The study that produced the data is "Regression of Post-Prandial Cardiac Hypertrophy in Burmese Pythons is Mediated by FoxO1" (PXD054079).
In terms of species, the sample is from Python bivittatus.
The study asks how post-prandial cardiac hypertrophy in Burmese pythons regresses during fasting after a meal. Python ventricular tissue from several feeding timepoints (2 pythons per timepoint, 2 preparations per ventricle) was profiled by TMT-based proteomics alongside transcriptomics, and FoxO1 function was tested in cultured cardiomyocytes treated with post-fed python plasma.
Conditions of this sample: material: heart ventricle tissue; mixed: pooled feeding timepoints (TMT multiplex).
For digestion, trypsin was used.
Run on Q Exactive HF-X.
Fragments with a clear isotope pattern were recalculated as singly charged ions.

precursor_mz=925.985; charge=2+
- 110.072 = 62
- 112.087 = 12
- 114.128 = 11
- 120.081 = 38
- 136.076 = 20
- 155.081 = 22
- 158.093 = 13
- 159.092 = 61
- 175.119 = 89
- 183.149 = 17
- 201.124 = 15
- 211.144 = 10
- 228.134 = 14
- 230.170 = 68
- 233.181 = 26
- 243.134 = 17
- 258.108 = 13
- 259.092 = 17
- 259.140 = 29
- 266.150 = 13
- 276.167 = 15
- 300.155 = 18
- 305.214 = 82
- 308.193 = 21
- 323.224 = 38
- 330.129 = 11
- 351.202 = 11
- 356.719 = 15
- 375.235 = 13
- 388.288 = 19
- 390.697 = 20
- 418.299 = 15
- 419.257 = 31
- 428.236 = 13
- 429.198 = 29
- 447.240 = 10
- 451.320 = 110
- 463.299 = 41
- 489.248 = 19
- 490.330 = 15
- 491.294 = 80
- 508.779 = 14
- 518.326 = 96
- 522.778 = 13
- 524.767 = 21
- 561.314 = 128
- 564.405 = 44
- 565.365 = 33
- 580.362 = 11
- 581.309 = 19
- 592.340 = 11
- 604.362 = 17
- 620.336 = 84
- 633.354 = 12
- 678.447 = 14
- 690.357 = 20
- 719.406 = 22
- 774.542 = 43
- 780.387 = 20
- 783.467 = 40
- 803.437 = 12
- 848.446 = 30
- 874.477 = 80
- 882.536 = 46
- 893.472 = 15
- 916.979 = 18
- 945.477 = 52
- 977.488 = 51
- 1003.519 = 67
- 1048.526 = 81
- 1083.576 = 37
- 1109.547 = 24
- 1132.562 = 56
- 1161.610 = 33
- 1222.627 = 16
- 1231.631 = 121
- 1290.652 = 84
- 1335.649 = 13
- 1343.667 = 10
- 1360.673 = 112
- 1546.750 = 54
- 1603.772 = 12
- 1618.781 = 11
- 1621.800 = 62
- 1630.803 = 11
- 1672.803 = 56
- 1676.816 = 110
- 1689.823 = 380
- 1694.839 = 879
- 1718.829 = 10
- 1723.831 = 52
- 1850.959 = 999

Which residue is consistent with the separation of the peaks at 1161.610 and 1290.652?
A difference of 129.042 is observed; it matches glutamate (E), residue mass 129.043.

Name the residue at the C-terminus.
Arginine (R)

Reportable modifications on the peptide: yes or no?
Yes, the peptide has a TMTpro tag on the N-terminus.

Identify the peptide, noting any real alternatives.
[TMTpro]-WEVEEAIEWVTR
Est. probability: 99%

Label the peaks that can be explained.
1850.959  parent
561.314  y4
1231.631  y10
1360.673  y11
175.119  y1
620.336  b2
1290.652  b8
305.214  whole tag
1048.526  b6
491.294  b1
874.477  y7
1003.519  y8
159.092  immonium W
1132.562  y9
977.488  b5
463.299  a1
1161.610  b7
848.446  b4
259.140  y2-NH3
429.198  int(VEEA)
719.406  b3
690.357  y5
916.979  parent-H2O++
276.167  y2
158.093  y1-NH3
375.235  y3
803.437  y6
112.087  immonium R-NH3
592.340  a2
330.129  int(EEA)

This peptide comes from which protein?
Mitochondrial enolase superfamily member 1 (ENOSF1, A0A9F2WHX0), residues 255 to 266.